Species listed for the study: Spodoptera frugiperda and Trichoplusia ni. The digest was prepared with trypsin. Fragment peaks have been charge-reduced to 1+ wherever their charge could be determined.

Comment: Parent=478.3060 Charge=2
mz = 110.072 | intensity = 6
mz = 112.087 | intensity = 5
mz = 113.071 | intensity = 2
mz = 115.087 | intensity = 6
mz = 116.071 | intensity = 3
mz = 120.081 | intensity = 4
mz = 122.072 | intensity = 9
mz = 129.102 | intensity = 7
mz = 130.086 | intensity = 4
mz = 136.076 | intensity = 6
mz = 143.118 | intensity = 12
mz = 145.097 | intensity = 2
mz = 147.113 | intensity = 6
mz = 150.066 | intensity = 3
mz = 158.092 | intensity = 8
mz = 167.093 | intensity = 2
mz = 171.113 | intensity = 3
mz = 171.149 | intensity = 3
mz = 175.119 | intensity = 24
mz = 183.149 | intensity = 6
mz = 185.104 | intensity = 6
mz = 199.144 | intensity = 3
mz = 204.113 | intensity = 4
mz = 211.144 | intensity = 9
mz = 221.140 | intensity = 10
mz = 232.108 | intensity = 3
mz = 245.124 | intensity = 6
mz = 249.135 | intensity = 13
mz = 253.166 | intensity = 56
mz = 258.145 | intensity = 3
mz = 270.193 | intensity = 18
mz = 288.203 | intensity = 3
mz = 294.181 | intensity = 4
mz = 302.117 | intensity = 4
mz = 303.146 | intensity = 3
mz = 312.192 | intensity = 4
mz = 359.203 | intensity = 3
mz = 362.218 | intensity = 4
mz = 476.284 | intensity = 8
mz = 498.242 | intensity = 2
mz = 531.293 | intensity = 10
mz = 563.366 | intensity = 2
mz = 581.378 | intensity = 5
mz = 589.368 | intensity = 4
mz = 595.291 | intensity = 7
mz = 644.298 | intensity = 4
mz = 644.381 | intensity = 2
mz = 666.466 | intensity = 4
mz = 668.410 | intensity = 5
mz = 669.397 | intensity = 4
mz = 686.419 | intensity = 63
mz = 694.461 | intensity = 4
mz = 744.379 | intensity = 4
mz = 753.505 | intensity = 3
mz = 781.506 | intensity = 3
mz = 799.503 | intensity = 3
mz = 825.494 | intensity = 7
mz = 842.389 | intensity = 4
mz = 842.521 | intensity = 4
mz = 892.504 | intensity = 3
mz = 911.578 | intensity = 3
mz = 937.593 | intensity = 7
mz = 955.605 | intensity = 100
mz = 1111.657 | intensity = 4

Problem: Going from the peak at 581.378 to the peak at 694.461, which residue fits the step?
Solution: The peaks are 113.083 apart, matching leucine or isoleucine (L/I) with residue mass 113.084.

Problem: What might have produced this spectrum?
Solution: LRPLTLSR
Reliability: strong

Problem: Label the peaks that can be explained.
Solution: p at 955.61; y6 at 686.42; b2-NH3 at 253.17; y1 at 175.12; b2 at 270.19; int. PL at 211.14; y4 at 476.28; y1-NH3 at 158.09; y7-NH3 at 825.49; int. PL-CO at 183.15; y2-NH3 at 245.12; imm(R-NH3) at 112.09; b5 at 581.38; y6-H2O at 668.41; int. PLT at 312.19; int. PLT-H2O at 294.18; y6-NH3 at 669.40; a6 at 666.47; y5 at 589.37; y7 at 842.52; b6 at 694.46; b5-H2O at 563.37